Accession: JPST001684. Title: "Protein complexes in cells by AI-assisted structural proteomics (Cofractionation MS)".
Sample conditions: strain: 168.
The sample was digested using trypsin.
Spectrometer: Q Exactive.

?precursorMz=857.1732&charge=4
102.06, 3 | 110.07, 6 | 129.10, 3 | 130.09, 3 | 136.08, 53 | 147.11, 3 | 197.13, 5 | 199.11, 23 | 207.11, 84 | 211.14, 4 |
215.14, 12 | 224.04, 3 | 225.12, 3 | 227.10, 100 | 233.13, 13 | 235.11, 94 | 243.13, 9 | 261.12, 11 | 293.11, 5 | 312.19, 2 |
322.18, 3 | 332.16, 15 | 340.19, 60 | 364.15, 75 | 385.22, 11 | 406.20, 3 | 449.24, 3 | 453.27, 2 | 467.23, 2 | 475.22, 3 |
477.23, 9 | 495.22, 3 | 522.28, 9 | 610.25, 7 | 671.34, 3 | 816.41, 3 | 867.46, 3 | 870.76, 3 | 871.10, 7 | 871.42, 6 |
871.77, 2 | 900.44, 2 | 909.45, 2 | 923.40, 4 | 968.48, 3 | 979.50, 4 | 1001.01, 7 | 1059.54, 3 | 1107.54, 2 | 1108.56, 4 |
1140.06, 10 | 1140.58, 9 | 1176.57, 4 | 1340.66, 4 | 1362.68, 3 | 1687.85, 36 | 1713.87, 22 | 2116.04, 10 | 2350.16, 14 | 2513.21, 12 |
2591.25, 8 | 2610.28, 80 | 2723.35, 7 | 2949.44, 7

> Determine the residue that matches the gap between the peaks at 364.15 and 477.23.
That is a gap of 113.08, so it matches leucine or isoleucine (L/I) (residue mass 113.08).

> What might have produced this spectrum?
AYELPELPYAYDALEPHIDKETMTIHHTK
P(correct): 99%

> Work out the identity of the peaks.
147.11 -> y1; 385.22 -> y3; 522.28 -> y4; 1340.66 -> y11; 1687.85 -> y14; 1001.01 -> y17^2; 2116.04 -> y18; 1140.06 -> y19^2; 2350.16 -> y20; 2513.21 -> y21; 2610.28 -> y22; 870.76 -> y22^3; 2723.35 -> y23; 2949.44 -> y25; 235.11 -> b2; 364.15 -> b3; 477.23 -> b4; 816.41 -> b7; 129.10 -> y1-18; 130.09 -> y1-17; 900.44 -> y15-17^2; 207.11 -> a2; 197.13 -> internal-TI-18; 199.11 -> internal-PE-28; 211.14 -> internal-LP; 215.14 -> internal-TI; 225.12 -> internal-EL-18; 227.10 -> internal-PE; 233.13 -> internal-PY-28; 243.13 -> internal-EL; 261.12 -> internal-PY; 293.11 -> internal-YE; 322.18 -> internal-ELP-18; 332.16 -> internal-PYA; 340.19 -> internal-ELP; 406.20 -> internal-YEL; 453.27 -> internal-LPEL; 495.22 -> internal-PYAY; 610.25 -> internal-PYAYD; 671.34 -> internal-PELPYA; 102.06 -> imm E; 110.07 -> imm H; 136.08 -> imm Y